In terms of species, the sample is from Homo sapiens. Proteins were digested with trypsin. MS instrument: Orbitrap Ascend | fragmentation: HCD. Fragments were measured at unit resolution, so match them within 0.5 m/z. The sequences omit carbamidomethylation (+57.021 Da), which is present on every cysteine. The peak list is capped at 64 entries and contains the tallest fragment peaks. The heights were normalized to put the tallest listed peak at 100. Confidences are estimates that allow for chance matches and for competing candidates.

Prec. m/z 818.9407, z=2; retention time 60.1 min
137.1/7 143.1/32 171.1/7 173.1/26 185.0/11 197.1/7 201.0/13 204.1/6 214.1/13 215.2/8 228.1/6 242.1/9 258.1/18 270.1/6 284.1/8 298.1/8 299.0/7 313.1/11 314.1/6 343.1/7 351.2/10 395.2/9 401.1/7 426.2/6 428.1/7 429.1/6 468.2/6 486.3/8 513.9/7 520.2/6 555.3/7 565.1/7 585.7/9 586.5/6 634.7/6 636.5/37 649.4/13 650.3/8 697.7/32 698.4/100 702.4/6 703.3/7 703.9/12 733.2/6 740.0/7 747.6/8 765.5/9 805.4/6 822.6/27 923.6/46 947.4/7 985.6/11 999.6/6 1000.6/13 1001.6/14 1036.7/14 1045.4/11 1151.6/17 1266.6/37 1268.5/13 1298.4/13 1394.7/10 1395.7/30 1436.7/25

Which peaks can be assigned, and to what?
a2	173.1
y1	185.0
b2	201.0
b3	258.1
y2	313.1
a4	343.1
y3	426.2
b5-H2O	468.2
b5	486.3
y5	636.5
y6	765.5
y7-NH3	805.4
y7	822.6
y8	923.6
b10	1001.6
y9	1036.7
y10	1151.6
y11	1266.6
y13	1436.7

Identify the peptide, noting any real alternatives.
TVGIDDLTGEPLIQR(+10) [99%]

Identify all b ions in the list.
b2, b3, b5 and b10.

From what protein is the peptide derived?
GTP:AMP phosphotransferase AK3, mitochondrial (AK3, Q9UIJ7), residues 147 to 161.

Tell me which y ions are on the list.
y1, y2, y3, y5, y6, y7, y8, y9, y10, y11 and y13.

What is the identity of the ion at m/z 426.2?
Peak at m/z 426.2, assigned y3: the last 3 residues (IQR), charge 1+.